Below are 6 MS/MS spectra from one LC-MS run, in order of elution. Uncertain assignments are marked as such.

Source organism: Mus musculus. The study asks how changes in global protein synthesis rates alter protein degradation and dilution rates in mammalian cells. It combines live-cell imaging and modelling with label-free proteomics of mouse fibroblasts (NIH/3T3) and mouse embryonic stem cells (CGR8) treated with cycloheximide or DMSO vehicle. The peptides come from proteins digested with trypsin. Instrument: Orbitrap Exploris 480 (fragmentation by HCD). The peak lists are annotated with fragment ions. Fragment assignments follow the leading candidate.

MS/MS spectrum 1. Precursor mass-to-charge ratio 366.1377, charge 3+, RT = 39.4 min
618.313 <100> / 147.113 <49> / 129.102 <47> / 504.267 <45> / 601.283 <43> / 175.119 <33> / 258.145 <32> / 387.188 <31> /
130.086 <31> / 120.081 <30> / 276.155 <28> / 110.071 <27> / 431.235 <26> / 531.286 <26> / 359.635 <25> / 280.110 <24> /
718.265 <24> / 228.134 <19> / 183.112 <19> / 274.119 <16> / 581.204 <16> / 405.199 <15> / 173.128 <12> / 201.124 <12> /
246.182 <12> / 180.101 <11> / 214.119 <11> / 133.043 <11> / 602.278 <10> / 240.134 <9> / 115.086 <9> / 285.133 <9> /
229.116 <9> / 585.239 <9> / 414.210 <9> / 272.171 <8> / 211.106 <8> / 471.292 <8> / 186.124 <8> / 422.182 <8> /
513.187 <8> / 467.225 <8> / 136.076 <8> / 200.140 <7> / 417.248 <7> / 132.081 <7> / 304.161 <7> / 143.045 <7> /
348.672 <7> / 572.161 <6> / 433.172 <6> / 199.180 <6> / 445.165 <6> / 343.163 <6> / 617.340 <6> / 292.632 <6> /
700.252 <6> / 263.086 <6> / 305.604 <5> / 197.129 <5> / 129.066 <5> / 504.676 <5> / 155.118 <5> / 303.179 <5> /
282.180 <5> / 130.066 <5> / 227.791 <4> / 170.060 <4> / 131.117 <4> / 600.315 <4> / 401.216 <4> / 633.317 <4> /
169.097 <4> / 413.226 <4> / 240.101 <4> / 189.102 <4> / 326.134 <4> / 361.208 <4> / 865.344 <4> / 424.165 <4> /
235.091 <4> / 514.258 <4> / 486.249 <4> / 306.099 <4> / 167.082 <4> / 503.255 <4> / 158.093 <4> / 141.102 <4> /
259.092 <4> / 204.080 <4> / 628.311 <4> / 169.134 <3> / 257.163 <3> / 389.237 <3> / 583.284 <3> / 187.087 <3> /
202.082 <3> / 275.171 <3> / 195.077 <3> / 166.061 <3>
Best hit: unknown

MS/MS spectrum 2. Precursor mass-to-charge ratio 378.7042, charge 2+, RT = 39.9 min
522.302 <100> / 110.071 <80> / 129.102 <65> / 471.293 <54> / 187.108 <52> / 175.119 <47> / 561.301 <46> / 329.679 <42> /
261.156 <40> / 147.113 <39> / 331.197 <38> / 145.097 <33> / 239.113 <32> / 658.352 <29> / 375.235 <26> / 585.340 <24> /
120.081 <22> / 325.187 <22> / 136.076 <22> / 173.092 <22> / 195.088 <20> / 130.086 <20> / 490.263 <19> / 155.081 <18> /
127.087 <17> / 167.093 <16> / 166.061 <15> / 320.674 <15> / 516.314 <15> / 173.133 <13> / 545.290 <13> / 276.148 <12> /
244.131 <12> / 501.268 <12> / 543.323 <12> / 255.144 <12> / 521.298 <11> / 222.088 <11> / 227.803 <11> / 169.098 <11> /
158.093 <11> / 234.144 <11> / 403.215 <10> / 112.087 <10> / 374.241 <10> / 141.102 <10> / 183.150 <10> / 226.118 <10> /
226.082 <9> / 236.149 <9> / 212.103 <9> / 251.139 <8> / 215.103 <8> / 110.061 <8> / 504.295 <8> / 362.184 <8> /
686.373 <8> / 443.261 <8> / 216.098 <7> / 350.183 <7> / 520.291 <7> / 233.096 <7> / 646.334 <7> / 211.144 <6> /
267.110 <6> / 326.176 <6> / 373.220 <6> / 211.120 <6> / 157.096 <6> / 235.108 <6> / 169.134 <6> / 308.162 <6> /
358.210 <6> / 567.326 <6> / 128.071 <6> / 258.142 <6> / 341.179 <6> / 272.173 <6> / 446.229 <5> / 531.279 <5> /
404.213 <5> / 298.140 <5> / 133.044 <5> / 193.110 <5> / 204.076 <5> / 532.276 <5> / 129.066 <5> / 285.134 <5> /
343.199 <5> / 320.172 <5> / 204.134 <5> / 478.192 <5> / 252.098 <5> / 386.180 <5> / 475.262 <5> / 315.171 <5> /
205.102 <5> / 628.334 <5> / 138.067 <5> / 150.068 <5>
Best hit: none found

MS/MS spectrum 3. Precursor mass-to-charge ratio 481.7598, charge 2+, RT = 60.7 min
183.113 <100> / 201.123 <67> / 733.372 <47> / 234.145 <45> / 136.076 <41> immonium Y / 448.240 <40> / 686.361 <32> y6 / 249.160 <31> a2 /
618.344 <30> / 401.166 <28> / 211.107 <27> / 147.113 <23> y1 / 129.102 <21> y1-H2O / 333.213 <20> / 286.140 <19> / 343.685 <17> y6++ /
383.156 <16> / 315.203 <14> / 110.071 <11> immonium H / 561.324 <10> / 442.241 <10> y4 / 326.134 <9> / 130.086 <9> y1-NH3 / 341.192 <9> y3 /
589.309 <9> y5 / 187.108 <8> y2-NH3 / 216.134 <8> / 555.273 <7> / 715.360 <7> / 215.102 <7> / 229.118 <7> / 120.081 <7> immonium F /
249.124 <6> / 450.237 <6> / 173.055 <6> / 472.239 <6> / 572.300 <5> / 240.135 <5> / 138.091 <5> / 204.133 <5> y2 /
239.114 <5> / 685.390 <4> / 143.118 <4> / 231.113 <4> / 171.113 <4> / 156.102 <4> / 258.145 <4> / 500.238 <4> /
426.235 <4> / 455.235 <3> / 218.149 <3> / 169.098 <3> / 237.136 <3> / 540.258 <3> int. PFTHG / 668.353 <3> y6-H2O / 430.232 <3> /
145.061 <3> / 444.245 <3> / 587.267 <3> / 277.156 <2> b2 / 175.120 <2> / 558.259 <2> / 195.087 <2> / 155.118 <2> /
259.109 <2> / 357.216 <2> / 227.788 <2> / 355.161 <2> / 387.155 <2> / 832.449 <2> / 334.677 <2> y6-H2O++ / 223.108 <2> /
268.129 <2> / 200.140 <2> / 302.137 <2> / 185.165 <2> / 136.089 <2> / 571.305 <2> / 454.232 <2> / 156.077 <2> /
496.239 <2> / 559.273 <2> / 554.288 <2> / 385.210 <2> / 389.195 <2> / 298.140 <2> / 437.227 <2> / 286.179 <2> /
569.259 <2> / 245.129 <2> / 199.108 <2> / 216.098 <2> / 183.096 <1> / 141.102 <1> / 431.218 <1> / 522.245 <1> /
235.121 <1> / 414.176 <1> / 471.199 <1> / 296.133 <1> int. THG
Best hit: YIPFTHGK - very likely, 90%
Likely interfering peptide: EVDGLDVSK/2 at m/z 481.25, with b2 229.118, y2 234.145, y3 333.213, b4 401.166, y4 448.240, y5 561.324, y6 618.344, y7 733.372

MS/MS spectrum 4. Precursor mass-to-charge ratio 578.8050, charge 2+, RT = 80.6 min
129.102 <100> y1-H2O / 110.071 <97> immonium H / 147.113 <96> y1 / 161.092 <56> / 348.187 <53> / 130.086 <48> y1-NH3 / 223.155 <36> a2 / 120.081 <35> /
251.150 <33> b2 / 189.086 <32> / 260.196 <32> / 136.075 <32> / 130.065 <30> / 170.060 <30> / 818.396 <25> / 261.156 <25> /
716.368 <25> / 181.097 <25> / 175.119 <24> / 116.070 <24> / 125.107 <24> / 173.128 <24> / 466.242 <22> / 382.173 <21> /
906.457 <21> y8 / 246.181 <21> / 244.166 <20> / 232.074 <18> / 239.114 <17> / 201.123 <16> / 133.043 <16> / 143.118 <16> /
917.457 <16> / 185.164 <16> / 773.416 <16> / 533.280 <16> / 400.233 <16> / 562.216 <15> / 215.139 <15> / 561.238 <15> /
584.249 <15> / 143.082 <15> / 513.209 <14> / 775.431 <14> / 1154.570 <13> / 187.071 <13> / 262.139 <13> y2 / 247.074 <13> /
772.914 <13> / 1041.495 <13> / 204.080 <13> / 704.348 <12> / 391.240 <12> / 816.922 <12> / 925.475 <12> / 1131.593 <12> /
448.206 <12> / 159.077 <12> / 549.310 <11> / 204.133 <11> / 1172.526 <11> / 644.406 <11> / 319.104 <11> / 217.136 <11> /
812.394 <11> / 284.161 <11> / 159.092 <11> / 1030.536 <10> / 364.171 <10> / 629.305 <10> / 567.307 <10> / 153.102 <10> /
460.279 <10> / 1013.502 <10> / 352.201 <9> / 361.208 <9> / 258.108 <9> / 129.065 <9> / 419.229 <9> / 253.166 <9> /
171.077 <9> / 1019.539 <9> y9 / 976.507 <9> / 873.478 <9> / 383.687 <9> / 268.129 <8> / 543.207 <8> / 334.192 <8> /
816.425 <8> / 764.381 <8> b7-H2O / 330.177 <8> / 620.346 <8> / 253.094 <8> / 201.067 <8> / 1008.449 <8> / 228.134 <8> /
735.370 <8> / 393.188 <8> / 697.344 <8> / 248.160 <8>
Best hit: HLMELSALDK - likely, 75% or another sequence or form - long shot, 25%

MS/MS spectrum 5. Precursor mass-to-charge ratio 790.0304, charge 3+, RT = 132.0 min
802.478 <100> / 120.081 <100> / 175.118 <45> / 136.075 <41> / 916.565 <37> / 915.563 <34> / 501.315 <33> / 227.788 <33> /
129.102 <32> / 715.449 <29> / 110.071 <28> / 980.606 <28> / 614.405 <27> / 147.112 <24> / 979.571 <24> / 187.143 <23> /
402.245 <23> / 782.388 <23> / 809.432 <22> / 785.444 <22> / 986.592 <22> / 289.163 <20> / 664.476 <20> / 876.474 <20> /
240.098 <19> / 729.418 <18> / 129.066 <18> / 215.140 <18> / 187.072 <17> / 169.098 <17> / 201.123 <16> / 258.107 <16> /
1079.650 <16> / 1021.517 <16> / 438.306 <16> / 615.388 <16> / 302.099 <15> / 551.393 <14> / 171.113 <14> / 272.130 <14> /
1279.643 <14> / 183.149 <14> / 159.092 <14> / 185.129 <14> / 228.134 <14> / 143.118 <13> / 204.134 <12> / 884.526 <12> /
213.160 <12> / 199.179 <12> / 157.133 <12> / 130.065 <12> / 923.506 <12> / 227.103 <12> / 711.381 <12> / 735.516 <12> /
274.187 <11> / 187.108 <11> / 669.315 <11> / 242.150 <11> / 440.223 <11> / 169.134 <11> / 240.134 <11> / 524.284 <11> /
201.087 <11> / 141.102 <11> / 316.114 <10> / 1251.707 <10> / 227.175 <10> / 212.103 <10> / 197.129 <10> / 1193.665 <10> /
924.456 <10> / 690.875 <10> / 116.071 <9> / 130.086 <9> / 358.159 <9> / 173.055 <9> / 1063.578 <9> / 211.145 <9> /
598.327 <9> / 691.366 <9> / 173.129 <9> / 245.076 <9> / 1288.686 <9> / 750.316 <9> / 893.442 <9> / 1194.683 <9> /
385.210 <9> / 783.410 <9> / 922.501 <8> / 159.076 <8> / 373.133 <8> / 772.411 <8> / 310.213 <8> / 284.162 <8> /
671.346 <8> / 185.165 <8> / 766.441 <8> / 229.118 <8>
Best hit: unknown
Some peaks fit a peptide that may have been co-isolated: KPLVIIAEDVDGEALSTLVLNR/3 at m/z 789.12, with y1 175.118, y2 289.163, y3 402.245, b4 438.306, y4 501.315, b5 551.393, b6 664.476, y6 715.449, b7 735.516, y7 802.478, y8 915.563, y9 986.592

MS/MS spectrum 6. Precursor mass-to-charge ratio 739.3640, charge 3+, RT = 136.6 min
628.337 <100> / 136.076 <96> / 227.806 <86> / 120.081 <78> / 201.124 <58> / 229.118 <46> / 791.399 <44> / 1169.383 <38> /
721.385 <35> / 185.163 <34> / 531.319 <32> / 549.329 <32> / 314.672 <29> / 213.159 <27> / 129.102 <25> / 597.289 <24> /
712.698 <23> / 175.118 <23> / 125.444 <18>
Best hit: no confident match